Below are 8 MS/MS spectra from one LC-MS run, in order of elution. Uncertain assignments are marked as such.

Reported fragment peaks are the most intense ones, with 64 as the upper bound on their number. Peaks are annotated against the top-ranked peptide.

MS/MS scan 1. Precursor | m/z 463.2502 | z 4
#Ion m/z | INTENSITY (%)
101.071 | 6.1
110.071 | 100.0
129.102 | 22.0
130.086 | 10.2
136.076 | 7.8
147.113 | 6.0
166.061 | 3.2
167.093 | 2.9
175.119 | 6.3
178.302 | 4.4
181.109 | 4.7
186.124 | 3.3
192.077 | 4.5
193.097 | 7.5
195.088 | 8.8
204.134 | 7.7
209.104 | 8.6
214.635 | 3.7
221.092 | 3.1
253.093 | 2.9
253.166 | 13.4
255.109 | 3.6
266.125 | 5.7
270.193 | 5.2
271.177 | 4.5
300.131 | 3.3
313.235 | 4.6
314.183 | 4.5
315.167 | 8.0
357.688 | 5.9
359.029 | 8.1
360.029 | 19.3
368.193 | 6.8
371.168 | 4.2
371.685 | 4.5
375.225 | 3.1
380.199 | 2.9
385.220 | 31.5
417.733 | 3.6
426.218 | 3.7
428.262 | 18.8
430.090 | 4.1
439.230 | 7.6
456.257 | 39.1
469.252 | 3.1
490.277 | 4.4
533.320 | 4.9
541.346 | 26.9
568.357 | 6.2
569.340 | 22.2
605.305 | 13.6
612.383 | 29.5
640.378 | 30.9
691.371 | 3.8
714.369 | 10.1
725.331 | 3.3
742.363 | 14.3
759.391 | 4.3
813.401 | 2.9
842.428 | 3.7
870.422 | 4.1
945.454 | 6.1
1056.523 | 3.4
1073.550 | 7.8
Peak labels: 101.071 [imm. Q] | 110.071 [imm. H] | 129.102 [y1-H2O] | 130.086 [y1-NH3] | 136.076 [imm. Y] | 147.113 [y1] | 167.093 [HG-CO internal] | 181.109 [AH-CO internal] | 186.124 [y2-H2O] | 193.097 [GY-CO internal] | 195.088 [HG internal] | 204.134 [y2] | 209.104 [AH internal] | 221.092 [GY internal] | 253.093 [DH internal] | 253.166 [b2-NH3] | 266.125 [HQ internal] | 270.193 [b2] | 314.183 [y3-H2O] | 315.167 [y3-NH3] | 368.193 [b3-NH3] | 385.220 [b3] | 417.733 [b8^2] | 428.262 [a4] | 439.230 [b4-NH3] | 456.257 [b4] | 469.252 [y4] | 490.277 [GYIR internal] | 541.346 [a5] | 569.340 [b5] | 612.383 [a6] | 640.378 [b6] | 691.371 [b12^2] | 1056.523 [y9-NH3] | 1073.550 [y9]
Assignment: IRDAIAHGYIRDHQGK
Est. probability: 99%
Calculated mass: 1848.9707 Da
Intensity explained: 74%
Protein match: Tyrosinase copper-binding domain-containing protein (O3P69_015327, A0AAW0T520)

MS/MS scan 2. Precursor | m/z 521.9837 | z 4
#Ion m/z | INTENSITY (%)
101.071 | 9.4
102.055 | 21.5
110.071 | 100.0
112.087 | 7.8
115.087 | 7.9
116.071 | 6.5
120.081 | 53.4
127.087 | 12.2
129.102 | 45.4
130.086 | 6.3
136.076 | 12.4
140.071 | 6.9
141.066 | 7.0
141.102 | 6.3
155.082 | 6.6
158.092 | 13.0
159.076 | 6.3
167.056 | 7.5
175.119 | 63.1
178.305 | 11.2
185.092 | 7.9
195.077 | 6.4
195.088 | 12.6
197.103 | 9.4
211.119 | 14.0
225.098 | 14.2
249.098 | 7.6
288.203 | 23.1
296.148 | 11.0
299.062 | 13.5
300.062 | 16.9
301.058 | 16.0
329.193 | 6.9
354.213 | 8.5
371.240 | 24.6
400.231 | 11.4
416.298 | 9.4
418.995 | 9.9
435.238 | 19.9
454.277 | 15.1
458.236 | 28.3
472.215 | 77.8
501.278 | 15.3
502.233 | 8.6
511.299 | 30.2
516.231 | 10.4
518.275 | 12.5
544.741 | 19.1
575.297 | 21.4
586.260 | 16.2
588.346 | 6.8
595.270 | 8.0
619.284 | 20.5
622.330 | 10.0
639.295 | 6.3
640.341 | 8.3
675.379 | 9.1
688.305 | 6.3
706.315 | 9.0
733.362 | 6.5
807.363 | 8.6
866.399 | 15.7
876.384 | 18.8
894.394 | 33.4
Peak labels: 101.071 [imm. Q] | 102.055 [imm. E] | 110.071 [imm. H] | 112.087 [imm. R-NH3] | 120.081 [imm. F] | 141.066 [GT-H2O internal] | 158.092 [y1-NH3] | 159.076 [GT internal] | 175.119 [y1] | 195.088 [HG internal] | 197.103 [SH-CO internal] | 211.119 [b2-NH3] | 225.098 [SH internal] | 288.203 [y2] | 329.193 [a3] | 371.240 [y3-CH4SO] | 435.238 [y3] | 472.215 [b4] | 516.231 [b9^2] | 518.275 [y4-CH4SO] | 544.741 [b10^2] | 575.297 [y5-CH4SO] | 586.260 [b11-H2O^2] | 595.270 [b11^2] | 619.284 [b5] | 639.295 [y5] | 688.305 [b6-H2O] | 706.315 [b6] | 807.363 [b7] | 866.399 [a8] | 876.384 [b8-H2O] | 894.394 [b8]
Assignment: AREDFSTSHGTQEGM(ox)M(ox)IR
Est. probability: 99%
Calculated mass: 2083.9051 Da
Intensity explained: 64%
Protein match: AAA+ ATPase domain-containing protein (O3P69_001447, A0AAW0V2K9)

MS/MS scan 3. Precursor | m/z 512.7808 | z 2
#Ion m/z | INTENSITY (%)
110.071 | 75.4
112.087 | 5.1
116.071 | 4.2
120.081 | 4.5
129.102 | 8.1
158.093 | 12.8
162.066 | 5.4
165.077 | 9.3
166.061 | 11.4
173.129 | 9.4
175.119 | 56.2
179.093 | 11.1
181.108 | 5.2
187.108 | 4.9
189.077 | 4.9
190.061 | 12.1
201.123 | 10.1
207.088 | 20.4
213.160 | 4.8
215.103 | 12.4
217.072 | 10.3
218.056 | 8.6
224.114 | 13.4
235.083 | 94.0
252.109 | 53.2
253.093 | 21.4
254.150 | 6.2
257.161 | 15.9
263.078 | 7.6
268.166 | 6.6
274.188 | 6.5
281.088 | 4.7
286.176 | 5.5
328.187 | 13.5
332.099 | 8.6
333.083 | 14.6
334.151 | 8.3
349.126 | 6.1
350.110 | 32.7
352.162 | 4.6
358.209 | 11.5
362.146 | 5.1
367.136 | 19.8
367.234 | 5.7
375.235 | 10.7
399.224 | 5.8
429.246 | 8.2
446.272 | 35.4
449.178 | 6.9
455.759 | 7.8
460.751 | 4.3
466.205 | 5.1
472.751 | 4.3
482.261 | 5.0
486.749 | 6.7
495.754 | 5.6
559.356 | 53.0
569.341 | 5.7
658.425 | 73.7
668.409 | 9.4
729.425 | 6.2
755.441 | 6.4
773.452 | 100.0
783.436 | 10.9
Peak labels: 110.071 [imm. H] | 112.087 [imm. R-NH3] | 158.093 [y1-NH3] | 173.129 [TV-CO internal] | 175.119 [y1] | 187.108 [DV-CO internal] | 201.123 [TV internal] | 213.160 [VL internal] | 215.103 [DV internal] | 224.114 [a2] | 235.083 [b2-NH3] | 252.109 [b2] | 253.093 [HD internal] | 257.161 [y2-NH3] | 268.166 [LAT-H2O internal] | 274.188 [y2] | 286.176 [LAT internal] | 328.187 [DVL internal] | 349.126 [b3-H2O] | 350.110 [b3-NH3] | 352.162 [HDV internal] | 358.209 [y3-NH3] | 367.136 [b3] | 375.235 [y3] | 399.224 [DVLA internal] | 429.246 [y4-NH3] | 446.272 [y4] | 449.178 [b4-NH3] | 455.759 [y8^2] | 466.205 [b4] | 559.356 [y5] | 658.425 [y6] | 755.441 [y7-H2O] | 773.452 [y7]
Assignment: NHDVLATVR
Est. probability: 99%
Calculated mass: 1023.5461 Da
Intensity explained: 78%
Protein match: Tyrosinase copper-binding domain-containing protein (O3P69_015327, A0AAW0T6A2)

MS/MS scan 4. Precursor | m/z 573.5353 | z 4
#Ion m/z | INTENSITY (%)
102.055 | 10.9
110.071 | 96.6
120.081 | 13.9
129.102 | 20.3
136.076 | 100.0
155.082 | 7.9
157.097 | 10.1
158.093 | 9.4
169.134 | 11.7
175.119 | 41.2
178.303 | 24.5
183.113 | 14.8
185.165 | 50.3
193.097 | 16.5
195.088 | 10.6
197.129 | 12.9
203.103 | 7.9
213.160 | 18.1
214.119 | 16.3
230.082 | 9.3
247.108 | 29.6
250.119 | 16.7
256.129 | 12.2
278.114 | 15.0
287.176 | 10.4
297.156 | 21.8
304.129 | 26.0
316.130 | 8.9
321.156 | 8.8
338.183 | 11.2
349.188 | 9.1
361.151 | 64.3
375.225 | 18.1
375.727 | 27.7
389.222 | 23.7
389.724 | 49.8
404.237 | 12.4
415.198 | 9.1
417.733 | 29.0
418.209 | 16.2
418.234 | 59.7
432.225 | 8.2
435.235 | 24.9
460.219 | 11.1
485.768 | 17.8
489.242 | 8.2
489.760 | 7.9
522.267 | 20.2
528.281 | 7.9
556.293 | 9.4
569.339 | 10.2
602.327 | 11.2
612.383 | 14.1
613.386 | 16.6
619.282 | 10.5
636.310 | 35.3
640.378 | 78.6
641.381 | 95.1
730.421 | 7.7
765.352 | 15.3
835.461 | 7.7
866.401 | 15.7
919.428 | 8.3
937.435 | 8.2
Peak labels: 102.055 [imm. E] | 110.071 [imm. H] | 136.076 [imm. Y] | 158.093 [y1-NH3] | 175.119 [y1] | 214.119 [GGV internal] | 278.114 [YGG internal] | 321.156 [y2-NH3] | 338.183 [y2] | 418.209 [y3-NH3] | 435.235 [y3] | 460.219 [y8-H2O^2] | 489.760 [b9^2] | 522.267 [y4] | 619.282 [y5-NH3] | 636.310 [y5] | 765.352 [y6] | 866.401 [y7] | 919.428 [y8-H2O] | 937.435 [y8]
Assignment: GNKHTVQVNYGGVATENSPYR
Est. probability: 90%
Calculated mass: 2290.1091 Da
Intensity explained: 34%
Protein match: Calponin-homology (CH) domain-containing protein (O3P69_012876, A0AAW0TUK1)

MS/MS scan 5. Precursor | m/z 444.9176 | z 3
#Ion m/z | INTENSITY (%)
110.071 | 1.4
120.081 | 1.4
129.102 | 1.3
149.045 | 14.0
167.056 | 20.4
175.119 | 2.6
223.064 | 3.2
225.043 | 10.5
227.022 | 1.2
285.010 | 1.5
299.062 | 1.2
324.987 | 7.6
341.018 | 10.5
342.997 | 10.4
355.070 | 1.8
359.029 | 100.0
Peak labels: 120.081 [imm. F] | 175.119 [y1]
Assignment: RPAVTATGASVFR
Est. probability: 60%

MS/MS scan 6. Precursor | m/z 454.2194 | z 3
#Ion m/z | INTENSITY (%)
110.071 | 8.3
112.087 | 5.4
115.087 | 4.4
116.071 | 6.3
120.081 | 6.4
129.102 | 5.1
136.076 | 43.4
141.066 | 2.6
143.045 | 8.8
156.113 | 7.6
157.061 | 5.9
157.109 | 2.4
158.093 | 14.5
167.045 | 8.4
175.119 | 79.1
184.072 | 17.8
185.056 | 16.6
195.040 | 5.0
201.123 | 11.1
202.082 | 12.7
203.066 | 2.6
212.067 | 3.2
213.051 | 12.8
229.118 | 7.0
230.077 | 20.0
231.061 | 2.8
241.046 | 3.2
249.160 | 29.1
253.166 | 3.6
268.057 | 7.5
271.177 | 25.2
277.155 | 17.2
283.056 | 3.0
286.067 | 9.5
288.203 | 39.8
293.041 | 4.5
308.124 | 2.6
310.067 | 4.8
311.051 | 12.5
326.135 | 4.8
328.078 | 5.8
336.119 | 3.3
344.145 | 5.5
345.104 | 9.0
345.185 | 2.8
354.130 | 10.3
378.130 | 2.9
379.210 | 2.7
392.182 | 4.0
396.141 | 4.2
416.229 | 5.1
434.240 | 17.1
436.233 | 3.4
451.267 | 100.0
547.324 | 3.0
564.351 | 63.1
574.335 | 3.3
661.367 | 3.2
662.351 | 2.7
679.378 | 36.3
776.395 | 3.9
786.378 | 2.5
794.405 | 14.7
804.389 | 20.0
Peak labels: 110.071 [imm. H] | 112.087 [imm. R-NH3] | 120.081 [imm. F] | 157.109 [y1-H2O] | 158.093 [y1-NH3] | 175.119 [y1] | 379.210 [y3]
Assignment: (ac)-M(ox)EELRQHFGR
Est. probability: 40%
Likely interfering peptide: NDDIYLR, 2+, precursor 454.73. Ions: 230.077 [b2] | 288.203 [y2] | 345.104 [b3] | 451.267 [y3] | 564.351 [y4] | 679.378 [y5] | 794.405 [y6]

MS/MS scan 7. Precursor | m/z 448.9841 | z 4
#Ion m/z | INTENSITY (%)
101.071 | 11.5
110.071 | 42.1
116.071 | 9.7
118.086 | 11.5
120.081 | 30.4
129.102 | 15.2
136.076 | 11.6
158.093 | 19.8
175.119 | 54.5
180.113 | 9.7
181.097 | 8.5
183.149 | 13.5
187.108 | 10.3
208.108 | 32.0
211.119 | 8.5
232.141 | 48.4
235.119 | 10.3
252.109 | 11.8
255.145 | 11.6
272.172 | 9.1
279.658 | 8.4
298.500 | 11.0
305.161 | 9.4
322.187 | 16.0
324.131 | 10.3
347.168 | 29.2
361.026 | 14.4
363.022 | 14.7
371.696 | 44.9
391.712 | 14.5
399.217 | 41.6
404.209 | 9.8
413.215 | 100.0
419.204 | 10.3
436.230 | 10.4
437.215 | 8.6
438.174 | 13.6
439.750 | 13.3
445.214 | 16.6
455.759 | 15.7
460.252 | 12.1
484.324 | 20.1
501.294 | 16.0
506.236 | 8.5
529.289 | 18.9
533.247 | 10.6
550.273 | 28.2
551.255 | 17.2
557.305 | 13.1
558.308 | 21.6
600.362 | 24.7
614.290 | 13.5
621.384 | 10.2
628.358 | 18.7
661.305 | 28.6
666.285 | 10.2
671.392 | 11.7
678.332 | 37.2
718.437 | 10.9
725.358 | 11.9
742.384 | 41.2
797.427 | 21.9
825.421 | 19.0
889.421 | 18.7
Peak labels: 101.071 [imm. Q] | 120.081 [imm. F] | 158.093 [y1-NH3] | 175.119 [y1] | 305.161 [y2-NH3] | 322.187 [y2] | 371.696 [b7^2] | 419.204 [y3-NH3] | 436.230 [y3] | 445.214 [b8^2] | 533.247 [y4-NH3] | 550.273 [y4] | 661.305 [y5-NH3] | 678.332 [y5] | 725.358 [b7-NH3] | 742.384 [b7] | 825.421 [b8-CH4SO] | 889.421 [b8]
Assignment: KLRDDGGM(ox)ILQNNFR
Est. probability: 99%
Calculated mass: 1791.9050 Da
Intensity explained: 34%
Protein match: Carbonic anhydrase (O3P69_006338, A0AAW0U2T6)
Likely interfering peptide: ARPGFVPHIVPR, 3+, precursor 449.27. Ions: 272.172 [y2] | 484.324 [y4] | 529.289 [b5] | 621.384 [y5] | 628.358 [b6] | 718.437 [y6]

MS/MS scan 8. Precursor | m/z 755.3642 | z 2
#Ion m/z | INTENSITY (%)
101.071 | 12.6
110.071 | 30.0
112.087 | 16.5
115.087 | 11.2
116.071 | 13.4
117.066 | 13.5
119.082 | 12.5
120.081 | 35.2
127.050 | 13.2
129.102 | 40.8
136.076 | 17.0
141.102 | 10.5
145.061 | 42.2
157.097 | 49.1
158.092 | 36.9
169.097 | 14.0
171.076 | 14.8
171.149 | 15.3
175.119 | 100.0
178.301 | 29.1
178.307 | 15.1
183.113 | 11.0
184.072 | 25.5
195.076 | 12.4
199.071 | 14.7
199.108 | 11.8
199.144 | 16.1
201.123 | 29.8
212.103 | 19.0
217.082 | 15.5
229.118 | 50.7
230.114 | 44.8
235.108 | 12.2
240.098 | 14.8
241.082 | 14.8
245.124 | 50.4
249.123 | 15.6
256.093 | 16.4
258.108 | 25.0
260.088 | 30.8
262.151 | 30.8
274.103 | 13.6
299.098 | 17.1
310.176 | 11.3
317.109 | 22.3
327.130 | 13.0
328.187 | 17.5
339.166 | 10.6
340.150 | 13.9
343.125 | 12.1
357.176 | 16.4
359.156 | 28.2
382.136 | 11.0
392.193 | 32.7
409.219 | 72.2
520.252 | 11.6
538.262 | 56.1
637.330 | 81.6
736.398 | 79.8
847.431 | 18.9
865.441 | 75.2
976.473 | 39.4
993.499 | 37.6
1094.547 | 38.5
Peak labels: 101.071 [imm. Q] | 112.087 [imm. R-NH3] | 117.066 [GS-CO internal] | 120.081 [imm. F] | 127.050 [GS-H2O internal] | 129.102 [a2] | 145.061 [GS internal] | 157.097 [b2] | 158.092 [y1-NH3] | 171.149 [VV-CO internal] | 175.119 [y1] | 199.071 [DT-H2O internal] | 199.144 [VV internal] | 201.123 [EV-CO internal] | 212.103 [TQ-H2O internal] | 217.082 [DT internal] | 229.118 [EV internal] | 230.114 [TQ internal] | 235.108 [FS internal] | 240.098 [QE-H2O internal] | 245.124 [y2-NH3] | 256.093 [GDT-H2O internal] | 258.108 [QE internal] | 260.088 [SGD internal] | 262.151 [y2] | 274.103 [GDT internal] | 310.176 [EVV-H2O internal] | 317.109 [GSGD internal] | 328.187 [EVV internal] | 339.166 [QEV-H2O internal] | 357.176 [QEV internal] | 359.156 [TQE internal] | 392.193 [y3-NH3] | 409.219 [y3] | 520.252 [y4-H2O] | 538.262 [y4] | 637.330 [y5] | 736.398 [y6] | 847.431 [y7-H2O] | 865.441 [y7] | 976.473 [y8-NH3] | 993.499 [y8] | 1094.547 [y9]
Assignment: VGSGDTQEVVEFSR
Est. probability: 99%
Calculated mass: 1508.7107 Da
Intensity explained: 81%
Protein match: Hemocytin (O3P69_017069, A0AAW0TU39)

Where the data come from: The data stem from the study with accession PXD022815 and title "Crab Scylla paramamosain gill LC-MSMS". organism=Scylla paramamosain. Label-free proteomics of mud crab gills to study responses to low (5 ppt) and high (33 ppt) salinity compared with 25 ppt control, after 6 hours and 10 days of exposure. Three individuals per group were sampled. Enzyme: trypsin. Spectra from Orbitrap Fusion Lumos, fragmentation method HCD.